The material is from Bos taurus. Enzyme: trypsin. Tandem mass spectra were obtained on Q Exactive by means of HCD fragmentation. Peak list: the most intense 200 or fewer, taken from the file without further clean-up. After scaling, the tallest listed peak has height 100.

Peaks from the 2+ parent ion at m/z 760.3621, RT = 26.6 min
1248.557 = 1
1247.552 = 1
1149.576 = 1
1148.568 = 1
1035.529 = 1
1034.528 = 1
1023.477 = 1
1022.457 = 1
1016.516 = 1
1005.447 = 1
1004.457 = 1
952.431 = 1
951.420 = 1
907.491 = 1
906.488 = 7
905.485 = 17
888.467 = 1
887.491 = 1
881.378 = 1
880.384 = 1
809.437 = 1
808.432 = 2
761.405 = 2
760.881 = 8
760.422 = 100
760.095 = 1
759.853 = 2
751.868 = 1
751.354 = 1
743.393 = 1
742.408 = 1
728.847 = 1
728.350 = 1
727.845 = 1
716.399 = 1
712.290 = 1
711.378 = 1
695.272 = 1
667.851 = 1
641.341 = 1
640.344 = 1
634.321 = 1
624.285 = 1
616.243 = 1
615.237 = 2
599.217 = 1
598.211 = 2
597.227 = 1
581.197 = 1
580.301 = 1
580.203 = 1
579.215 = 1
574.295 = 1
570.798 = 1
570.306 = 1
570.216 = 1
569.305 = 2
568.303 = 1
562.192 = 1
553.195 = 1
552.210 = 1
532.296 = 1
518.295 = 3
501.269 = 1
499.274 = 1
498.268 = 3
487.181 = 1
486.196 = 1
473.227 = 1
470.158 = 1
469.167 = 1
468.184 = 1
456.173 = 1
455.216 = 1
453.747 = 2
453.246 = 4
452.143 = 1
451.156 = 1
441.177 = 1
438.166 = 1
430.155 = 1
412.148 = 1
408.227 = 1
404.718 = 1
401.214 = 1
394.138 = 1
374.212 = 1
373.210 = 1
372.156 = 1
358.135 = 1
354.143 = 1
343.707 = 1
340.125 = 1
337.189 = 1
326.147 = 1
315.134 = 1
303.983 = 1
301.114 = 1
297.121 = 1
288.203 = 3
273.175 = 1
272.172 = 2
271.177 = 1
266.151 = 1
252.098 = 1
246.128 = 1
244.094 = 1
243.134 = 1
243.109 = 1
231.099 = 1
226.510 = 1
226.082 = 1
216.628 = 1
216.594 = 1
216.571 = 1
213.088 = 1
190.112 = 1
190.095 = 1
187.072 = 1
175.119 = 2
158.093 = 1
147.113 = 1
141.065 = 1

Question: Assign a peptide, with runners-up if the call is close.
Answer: GAGGENEPPAAAPEPR 0.99

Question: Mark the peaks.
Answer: a3 at 158.093, y1 at 175.119, internal GE at 187.072, internal EN-H2O at 226.082, b4 at 243.109, internal EN at 244.094, internal PPA at 266.151, y2 at 272.172, y2 iso1 at 273.175, internal GEN at 301.114, internal PPAA at 337.189, b5-H2O at 354.143, internal GGEN at 358.135, y3 at 401.214, y8++ at 404.718, internal PPAAA at 408.227, internal GENE at 430.155, y9++ at 453.246, y9++ iso1 at 453.747, b6-H2O at 468.184, b6-NH3 at 469.167, b6 at 486.196, y4 at 498.268, y4 iso1 at 499.274, y5 at 569.305, y5 iso1 at 570.306, b7-H2O at 597.227, b7-NH3 at 598.211, b7-NH3 iso1 at 599.217, b7 at 615.237, b7 iso1 at 616.243, y6 at 640.344, y7 at 711.378, b8 at 712.290, parent-H2O++ at 751.354, y8 at 808.432, y8 iso1 at 809.437, b10 at 880.384, y9-NH3 at 888.467, y9 at 905.485, y9 iso1 at 906.488, y9 iso2 at 907.491, b11 at 951.420, b11 iso1 at 952.431, y10-H2O at 1016.516, b12 at 1022.457, y10 at 1034.528, y10 iso1 at 1035.529, y11 at 1148.568, y11 iso1 at 1149.576

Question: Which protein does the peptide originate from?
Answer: Na(+)/H(+) exchange regulatory cofactor NHE-RF1 (NHERF1, Q3SZK8), residues 131 to 146.

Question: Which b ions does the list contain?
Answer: b4, b6, b7, b8, b10, b11 and b12.

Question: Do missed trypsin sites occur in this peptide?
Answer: There are none.